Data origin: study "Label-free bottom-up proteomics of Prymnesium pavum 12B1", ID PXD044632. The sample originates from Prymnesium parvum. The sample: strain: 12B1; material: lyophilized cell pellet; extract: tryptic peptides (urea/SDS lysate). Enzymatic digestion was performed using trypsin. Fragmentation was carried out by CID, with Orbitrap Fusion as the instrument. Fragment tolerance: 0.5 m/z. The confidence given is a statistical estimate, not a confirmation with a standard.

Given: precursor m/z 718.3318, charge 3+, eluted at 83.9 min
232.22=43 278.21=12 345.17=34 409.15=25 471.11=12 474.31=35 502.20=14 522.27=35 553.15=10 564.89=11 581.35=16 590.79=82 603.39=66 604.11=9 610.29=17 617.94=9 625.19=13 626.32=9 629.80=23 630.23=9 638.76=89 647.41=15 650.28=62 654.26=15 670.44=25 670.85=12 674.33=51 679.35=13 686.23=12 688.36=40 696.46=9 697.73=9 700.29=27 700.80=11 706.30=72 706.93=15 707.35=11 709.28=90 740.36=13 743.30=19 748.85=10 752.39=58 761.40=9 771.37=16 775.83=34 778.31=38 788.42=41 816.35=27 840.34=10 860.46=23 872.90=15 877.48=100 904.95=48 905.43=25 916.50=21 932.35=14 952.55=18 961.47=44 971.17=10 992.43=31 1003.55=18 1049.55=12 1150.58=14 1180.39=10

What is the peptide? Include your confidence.
1. YNMLQQVDGTSQNAEEIGR [99%]

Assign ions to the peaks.
| m/z | ion |
|---|---|
| 232.22 | y2 |
| 278.21 | b2 |
| 345.17 | y3 |
| 409.15 | b3 |
| 474.31 | y4 |
| 502.20 | y9^2 |
| 522.27 | b4 |
| 581.35 | y11^2 |
| 603.39 | y5 |
| 610.29 | b11-18^2 |
| 629.80 | y12-18^2 |
| 638.76 | y12^2 |
| 650.28 | b5 |
| 674.33 | y6 |
| 679.35 | y13-18^2 |
| 688.36 | y13^2 |
| 740.36 | b13^2 |
| 752.39 | y14^2 |
| 771.37 | y7-17 |
| 775.83 | b14^2 |
| 778.31 | b6 |
| 788.42 | y7 |
| 816.35 | y15^2 |
| 840.34 | b15^2 |
| 872.90 | y16^2 |
| 877.48 | b7 |
| 904.95 | b16^2 |
| 916.50 | y8 |
| 952.55 | b17-18^2 |
| 961.47 | b17^2 |
| 992.43 | b8 |
| 1003.55 | y9 |
| 1049.55 | b9 |
| 1150.58 | b10 |

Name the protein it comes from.
Mitochondrial-processing peptidase subunit beta (AB1Y20_022992, A0AB34JEX8), residues 378 to 396.

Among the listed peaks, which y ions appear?
y2, y3, y4, y5, y6, y7, y8, y9, y11, y12, y13, y14, y15 and y16.

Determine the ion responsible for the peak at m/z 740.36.
m/z 740.36 is due to b13^2, that is, the first 13 residues (YNMLQQVDGTSQN), charge 2+.

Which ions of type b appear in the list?
b2, b3, b4, b5, b6, b7, b8, b9, b10, b13, b14, b15, b16 and b17.